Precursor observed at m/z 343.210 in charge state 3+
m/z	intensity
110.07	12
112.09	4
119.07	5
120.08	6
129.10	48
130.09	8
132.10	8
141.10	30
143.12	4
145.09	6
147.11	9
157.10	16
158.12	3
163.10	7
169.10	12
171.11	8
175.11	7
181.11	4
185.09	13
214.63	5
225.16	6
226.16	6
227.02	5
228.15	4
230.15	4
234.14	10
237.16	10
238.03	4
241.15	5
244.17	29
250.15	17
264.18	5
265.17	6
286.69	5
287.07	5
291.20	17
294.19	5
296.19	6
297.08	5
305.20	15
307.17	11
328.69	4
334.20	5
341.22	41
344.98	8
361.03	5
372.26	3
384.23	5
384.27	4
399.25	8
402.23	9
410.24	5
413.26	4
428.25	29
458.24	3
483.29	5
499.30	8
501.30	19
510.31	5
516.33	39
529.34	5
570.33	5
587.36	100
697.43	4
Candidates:
1. TTKAVVSPPK (prob. 99%)
Calculated monoisotopic mass: 1026.6073 Da
Share of listed intensity explained: 38%
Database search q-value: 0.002
Annotation:
110.07	12	n/a
112.09	4	n/a
119.07	5	n/a
120.08	6	n/a
129.10	48	y1-H2O
130.09	8	y1-NH3
132.10	8	n/a
141.10	30	n/a
143.12	4	n/a
145.09	6	n/a
147.11	9	y1
157.10	16	b3-H2O 2+
158.12	3	n/a
163.10	7	n/a
169.10	12	n/a
171.11	8	y3 2+
175.11	7	a2
181.11	4	n/a
185.09	13	b2-H2O
214.63	5	y4 2+
225.16	6	n/a
226.16	6	y2-H2O
227.02	5	n/a
228.15	4	n/a
230.15	4	n/a
234.14	10	n/a
237.16	10	n/a
238.03	4	n/a
241.15	5	n/a
244.17	29	y2
250.15	17	n/a
264.18	5	n/a
265.17	6	n/a
286.69	5	n/a
287.07	5	n/a
291.20	17	n/a
294.19	5	n/a
296.19	6	n/a
297.08	5	n/a
305.20	15	n/a
307.17	11	n/a
328.69	4	n/a
334.20	5	n/a
341.22	41	y3
344.98	8	n/a
361.03	5	n/a
372.26	3	n/a
384.23	5	b4-H2O
384.27	4	n/a
399.25	8	n/a
402.23	9	b4
410.24	5	y4-H2O
413.26	4	y8 2+
428.25	29	y4
458.24	3	n/a
483.29	5	b5-H2O
499.30	8	n/a
501.30	19	b5
510.31	5	n/a
516.33	39	n/a
529.34	5	n/a
570.33	5	n/a
587.36	100	n/a
697.43	4	y7

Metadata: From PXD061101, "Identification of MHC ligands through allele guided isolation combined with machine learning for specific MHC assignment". In terms of species, the sample is from Homo sapiens. The study tests how the acetonitrile concentration used to elute MHC class I ligands from C18 cartridges changes which ligands are recovered, including modified peptides and allele-specific ligands. Immunoprecipitated MHC eluates from one cell line lysate were split and eluted with 5%, 20%, 35%, 50% acetonitrile or a sequential mix. The data also support a new MHC class I ligand prediction algorithm. No protease step here; the peptides were measured undigested. Recorded with HCD fragmentation (instrument: Q Exactive).